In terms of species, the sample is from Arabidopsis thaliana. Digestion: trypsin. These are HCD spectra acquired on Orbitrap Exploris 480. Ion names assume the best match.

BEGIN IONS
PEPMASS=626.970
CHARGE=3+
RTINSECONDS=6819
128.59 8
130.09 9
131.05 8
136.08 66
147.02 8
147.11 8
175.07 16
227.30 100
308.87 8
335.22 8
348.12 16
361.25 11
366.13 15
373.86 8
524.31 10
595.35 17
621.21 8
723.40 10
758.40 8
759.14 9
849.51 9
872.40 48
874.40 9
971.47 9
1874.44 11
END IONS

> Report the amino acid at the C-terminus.
K = lysine.

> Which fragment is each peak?
130.09 y1-17; 136.08 imm Y; 147.11 y1; 175.07 a2; 348.12 b3-18; 361.25 y3; 366.13 b3; 524.31 y4; 595.35 y5; 723.40 y6; 872.40 y7; 971.47 y8

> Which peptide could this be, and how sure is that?
DSYITTLNVC[+45.9877]QAYTLK
Estimated probability: 0.99
Other contenders: nothing close

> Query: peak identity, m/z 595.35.
Peak m/z 595.35 -> y5: the last 5 residues (AYTLK), charge 1+.

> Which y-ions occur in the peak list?
y1, y3, y4, y5, y6, y7 and y8.

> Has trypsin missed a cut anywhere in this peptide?
None were missed.